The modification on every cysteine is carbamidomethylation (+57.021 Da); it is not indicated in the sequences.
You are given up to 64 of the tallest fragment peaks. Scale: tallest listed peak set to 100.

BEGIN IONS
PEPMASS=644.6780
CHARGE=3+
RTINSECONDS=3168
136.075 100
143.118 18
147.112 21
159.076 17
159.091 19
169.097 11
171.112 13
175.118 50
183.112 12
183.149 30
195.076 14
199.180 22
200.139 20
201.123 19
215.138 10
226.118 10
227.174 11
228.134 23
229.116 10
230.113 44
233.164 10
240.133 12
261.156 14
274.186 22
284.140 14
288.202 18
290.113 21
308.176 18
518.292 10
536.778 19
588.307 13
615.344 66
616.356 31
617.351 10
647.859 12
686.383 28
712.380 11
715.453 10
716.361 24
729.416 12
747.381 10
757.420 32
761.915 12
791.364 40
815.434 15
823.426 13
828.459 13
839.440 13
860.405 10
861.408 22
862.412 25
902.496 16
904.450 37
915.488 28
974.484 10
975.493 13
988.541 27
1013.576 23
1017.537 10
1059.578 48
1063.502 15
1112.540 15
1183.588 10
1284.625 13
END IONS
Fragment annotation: [(175.12, "y1 +R"), (288.20, "y2 +L"), (518.29, "y4 +TE"), (615.34, "y5 +P"), (308.18, "y5++"), (686.38, "y6 +A"), (757.42, "y7 +A"), (828.46, "y8 +A"), (915.49, "y9 +S"), (228.13, "b2 +LN"), (791.36, "b6"), (904.45, "b7 +L"), (1017.54, "b8 +L"), (588.31, "b10++ +SA"), (200.14, "a2"), (230.11, "internal-SAA"), (240.13, "internal-AAP"), (136.08, "imm Y")]
Top candidate: LNRYDELLSAAAPTELR, near certain, 99%
Mods: none; Formula: C84H138N24O28; Precursor error: +0.5 ppm; Share of listed intensity explained: 43%; Cleavages seen: 11 of 16; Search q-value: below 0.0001

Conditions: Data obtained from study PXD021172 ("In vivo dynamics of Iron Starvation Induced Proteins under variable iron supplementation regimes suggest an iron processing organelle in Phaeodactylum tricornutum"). This one is from Phaeodactylum tricornutum. Cleaved with trypsin. Mass spectrometer used: Q Exactive Plus.